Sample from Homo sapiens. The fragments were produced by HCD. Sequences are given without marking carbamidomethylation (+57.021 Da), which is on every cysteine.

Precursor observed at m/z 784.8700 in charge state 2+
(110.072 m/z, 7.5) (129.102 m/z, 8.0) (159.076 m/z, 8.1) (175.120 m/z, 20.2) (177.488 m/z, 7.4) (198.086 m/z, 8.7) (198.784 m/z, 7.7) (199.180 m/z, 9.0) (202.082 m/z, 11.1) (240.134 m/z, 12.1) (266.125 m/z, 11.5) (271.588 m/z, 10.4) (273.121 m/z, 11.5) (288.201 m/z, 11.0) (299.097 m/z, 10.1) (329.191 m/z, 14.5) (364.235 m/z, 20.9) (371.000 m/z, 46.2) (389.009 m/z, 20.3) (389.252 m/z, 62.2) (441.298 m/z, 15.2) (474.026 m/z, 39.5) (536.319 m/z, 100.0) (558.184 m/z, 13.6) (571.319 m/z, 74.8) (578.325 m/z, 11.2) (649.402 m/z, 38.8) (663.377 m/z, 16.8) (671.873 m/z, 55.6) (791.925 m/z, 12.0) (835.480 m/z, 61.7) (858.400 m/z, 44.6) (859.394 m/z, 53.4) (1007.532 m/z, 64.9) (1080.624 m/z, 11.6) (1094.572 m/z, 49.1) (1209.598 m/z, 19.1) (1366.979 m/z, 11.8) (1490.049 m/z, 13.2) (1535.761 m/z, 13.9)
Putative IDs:
1. ASGGSDSGDWIFTIR	99%
Calculated monoisotopic mass: 1567.7267 Da
Source protein: Serine/threonine-protein kinase 24 (STK24, Q9Y6E0)
Residues: 328-342
Organism: Homo sapiens
Measured neutral mass: 1567.725 Da
Residues the ladder does not order: A1-S2, G8-D9
Peaks accounted for:
159.076,b2
175.120,y1
198.086,b3-H2O
202.082,internal SGG
273.121,b4
288.201,y2
389.252,y3
536.319,y4
649.402,y5
835.480,y6
1007.532,y8
1094.572,y9
1209.598,y10